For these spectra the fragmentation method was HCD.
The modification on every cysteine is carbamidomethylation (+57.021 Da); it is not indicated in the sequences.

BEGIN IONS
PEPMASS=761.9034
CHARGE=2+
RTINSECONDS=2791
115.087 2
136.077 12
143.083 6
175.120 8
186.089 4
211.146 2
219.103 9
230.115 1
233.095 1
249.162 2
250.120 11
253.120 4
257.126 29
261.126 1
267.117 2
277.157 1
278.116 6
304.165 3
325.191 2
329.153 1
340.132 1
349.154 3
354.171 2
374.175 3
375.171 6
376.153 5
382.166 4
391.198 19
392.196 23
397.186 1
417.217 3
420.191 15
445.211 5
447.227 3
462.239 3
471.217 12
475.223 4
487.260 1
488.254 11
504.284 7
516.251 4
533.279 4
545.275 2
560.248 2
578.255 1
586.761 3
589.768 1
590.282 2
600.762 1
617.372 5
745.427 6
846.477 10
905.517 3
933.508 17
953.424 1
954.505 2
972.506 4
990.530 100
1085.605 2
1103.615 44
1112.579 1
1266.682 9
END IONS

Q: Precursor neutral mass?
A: Using (m/z − 1.00728) × 2, the mass is 1521.792 Da.

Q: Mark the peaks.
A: 175.12 y1 +R; 304.17 y2 +E; 391.20 y3 +S; 504.28 y4 +L; 617.37 y5 +L; 745.43 y6 +Q; 846.48 y7 +T; 933.51 y8 +S; 990.53 y9 +G; 1103.62 y10 +L; 1266.68 y11 +Y; 143.08 b2 +AA; 257.13 b3 +N; 420.19 b4 +Y; 533.28 b5 +L; 374.18 y3-NH3; 487.26 y4-NH3; 1085.61 y10-H2O; 516.25 b5-NH3; 115.09 a2; 392.20 a4; 186.09 internal AN; 230.12 internal TQ; 249.16 internal YL-CO; 250.12 internal NY-CO; 277.16 internal YL; 278.12 internal NY; 349.15 internal ANY; 462.24 internal ANYL; 136.08 imm Y

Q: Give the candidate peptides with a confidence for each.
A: AANYLGSTQLLSER (0.99)

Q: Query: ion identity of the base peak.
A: Assignment for m/z 990.530: y9, i.e. the last 9 residues (GSTQLLSER), charge 1+.

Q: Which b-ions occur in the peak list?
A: b2, b3, b4 and b5.